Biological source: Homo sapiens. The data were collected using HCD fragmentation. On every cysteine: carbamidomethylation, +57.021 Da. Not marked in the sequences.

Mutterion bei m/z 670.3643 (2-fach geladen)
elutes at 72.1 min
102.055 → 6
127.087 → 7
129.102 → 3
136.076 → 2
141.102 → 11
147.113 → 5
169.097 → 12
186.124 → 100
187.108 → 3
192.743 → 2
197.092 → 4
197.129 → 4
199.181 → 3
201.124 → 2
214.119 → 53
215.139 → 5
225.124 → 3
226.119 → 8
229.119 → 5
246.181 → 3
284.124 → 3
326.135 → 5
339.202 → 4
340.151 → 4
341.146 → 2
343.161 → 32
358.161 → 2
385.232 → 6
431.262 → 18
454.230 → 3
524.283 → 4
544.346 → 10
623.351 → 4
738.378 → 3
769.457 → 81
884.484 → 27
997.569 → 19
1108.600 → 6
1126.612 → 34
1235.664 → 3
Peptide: NVEIDPQIGQVK (confidence 0.99)
Calculated mass: 1338.7143 Da
Error: -0.2 ppm
Intensity explained: 88%
Neutral mass: 1338.714 Da
Order not shown by the fragments: N1-V2, P6-Q7, G9-Q10
Marked peaks: 102.055 -> immonium E; 129.102 -> y1-H2O; 147.113 -> y1; 186.124 -> a2; 197.092 -> b2-NH3; 201.124 -> internal VE-CO; 214.119 -> b2; 226.119 -> internal PQ; 229.119 -> internal VE; 246.181 -> y2; 326.135 -> b3-NH3; 339.202 -> internal PQI; 340.151 -> internal EID-H2O; 341.146 -> internal DPQ; 343.161 -> b3; 358.161 -> internal EID; 385.232 -> y7++; 431.262 -> y4; 454.230 -> internal IDPQ; 524.283 -> internal PQIGQ; 544.346 -> y5; 623.351 -> internal PQIGQV; 769.457 -> y7; 884.484 -> y8; 997.569 -> y9; 1108.600 -> y10-H2O; 1126.612 -> y10